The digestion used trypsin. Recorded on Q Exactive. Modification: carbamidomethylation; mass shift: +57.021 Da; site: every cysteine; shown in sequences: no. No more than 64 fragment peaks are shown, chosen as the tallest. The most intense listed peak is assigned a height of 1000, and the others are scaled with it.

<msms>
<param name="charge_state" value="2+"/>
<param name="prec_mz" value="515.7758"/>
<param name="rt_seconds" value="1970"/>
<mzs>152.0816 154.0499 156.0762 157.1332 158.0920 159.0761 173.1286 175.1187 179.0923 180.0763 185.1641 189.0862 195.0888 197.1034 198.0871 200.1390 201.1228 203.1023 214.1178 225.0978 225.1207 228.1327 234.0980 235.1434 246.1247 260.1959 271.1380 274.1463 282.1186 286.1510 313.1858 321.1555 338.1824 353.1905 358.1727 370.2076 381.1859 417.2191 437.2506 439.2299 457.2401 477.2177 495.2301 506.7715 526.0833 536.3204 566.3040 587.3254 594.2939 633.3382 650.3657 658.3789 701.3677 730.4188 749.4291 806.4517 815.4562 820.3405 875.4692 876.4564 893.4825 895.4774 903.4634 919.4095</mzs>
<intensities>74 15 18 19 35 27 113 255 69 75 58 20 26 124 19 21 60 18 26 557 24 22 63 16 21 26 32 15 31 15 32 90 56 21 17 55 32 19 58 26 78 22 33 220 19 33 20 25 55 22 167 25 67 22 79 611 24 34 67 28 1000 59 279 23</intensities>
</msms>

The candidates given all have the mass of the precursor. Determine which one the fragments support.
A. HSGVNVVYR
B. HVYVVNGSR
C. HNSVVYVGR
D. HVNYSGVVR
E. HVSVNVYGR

Candidate A: HSGVNVVYR. Match counts for b and y ions: 13 for A, 2 for B, 2 for C, 2 for D and 2 for E.

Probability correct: 99%
Fragment assignments: 158.0920: y1-NH3 | 175.1187: y1 | 197.1034: a2 | 214.1178: int. VN | 225.0978: b2 | 271.1380: int. GVN | 282.1186: b3 | 313.1858: int. VNV | 321.1555: y2-NH3 | 338.1824: y2 | 353.1905: a4 | 358.1727: int. SGVN | 370.2076: int. GVNV | 381.1859: b4 | 437.2506: y3 | 477.2177: b5-H2O | 495.2301: b5 | 506.7715: p-H2O²⁺ | 536.3204: y4 | 566.3040: a6 | 594.2939: b6 | 633.3382: y5-NH3 | 650.3657: y5 | 749.4291: y6 | 806.4517: y7 | 875.4692: y8-H2O | 876.4564: y8-NH3 | 893.4825: y8